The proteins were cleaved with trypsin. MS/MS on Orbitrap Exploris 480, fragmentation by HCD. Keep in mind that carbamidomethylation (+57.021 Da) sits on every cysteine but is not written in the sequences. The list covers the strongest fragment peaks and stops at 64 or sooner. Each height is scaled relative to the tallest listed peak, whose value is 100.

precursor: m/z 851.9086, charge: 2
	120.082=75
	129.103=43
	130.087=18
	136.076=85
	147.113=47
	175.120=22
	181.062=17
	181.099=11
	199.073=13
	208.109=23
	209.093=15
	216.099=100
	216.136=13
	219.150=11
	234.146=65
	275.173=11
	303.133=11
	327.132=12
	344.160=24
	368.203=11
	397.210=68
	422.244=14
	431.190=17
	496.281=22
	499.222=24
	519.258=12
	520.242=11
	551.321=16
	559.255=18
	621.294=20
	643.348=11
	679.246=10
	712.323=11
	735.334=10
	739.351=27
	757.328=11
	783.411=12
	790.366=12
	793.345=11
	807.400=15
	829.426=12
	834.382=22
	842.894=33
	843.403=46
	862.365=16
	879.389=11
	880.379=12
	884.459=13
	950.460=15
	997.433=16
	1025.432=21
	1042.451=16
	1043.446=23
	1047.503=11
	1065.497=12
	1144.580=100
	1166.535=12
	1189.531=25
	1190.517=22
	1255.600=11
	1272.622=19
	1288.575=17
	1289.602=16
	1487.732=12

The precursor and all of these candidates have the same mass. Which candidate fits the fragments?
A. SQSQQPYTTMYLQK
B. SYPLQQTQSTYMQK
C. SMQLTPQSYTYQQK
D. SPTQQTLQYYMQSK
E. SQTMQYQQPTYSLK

It's A: SQSQQPYTTMYLQK. The number of matched b and y ions is 12 for A, 2 for B, 2 for C, 5 for D and 3 for E.

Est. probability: 0.99
Ions assigned: b(2) = 216.099, y(9) = 1144.580, immonium Y = 136.076, y(1) = 147.113, parent-NH3²⁺ = 843.403, y(1)-H2O = 129.103, int(QSQ) = 344.160, y(10) = 1272.622, y(1)-NH3 = 130.087, b(5) = 559.255, b(4) = 431.190, y(4) = 551.321, y(7) = 884.459, b(2)-NH3 = 199.073, y(12) = 1487.732, y(6) = 783.411, b(3) = 303.133, y(10)-NH3 = 1255.600, int(PYTTMY) = 757.328, y(2) = 275.173